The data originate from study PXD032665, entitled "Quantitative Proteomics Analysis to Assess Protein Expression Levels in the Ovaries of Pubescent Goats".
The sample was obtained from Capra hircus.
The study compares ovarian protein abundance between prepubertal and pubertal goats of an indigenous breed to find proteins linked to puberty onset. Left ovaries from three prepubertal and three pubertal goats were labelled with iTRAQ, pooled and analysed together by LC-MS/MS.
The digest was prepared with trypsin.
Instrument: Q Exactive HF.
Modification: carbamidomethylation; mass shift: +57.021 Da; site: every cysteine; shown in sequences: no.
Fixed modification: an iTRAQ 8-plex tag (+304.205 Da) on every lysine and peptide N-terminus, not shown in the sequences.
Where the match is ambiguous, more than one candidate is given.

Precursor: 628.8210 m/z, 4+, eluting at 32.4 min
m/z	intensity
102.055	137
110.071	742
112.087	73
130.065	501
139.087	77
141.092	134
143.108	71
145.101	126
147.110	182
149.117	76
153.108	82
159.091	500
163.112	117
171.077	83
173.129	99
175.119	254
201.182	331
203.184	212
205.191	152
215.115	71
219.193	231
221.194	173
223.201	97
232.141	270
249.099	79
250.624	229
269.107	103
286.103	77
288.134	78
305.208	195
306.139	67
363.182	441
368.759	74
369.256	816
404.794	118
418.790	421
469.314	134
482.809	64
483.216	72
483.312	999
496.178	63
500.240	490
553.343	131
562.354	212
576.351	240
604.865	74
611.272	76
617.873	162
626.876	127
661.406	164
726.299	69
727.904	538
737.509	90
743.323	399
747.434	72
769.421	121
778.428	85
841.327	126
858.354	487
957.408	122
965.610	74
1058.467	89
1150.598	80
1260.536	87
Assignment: KVEWTSDTVDNEHMGR (0.99)
Modified residues: only the fixed ones
Theoretical neutral mass: 2511.2637 Da
Precursor error: -3.5 ppm
Backbone bonds with an ion: 13 of 15
Annotated peaks:
- 102.055: immonium E
- 110.071: immonium H
- 112.087: immonium R-NH3
- 159.091: immonium W
- 175.119: y1
- 215.115: y2-NH3
- 232.141: y2
- 250.624: y4++
- 269.107: int HM
- 288.134: int WT
- 305.208: cleaved tag
- 306.139: y5-H2O++
- 363.182: y3
- 369.256: b1++
- 418.790: b2++
- 483.216: y4-NH3
- 483.312: b3++
- 496.178: int DNEH
- 500.240: y4
- 576.351: b4++
- 611.272: y5-H2O
- 617.873: b5-H2O++
- 626.876: b5++
- 726.299: y6-NH3
- 727.904: b7++
- 737.509: b1
- 743.323: y6
- 769.421: b8-H2O++
- 778.428: b8++
- 841.327: y7-NH3
- 858.354: y7
- 957.408: y8
- 965.610: b3
- 1058.467: y9
- 1260.536: y11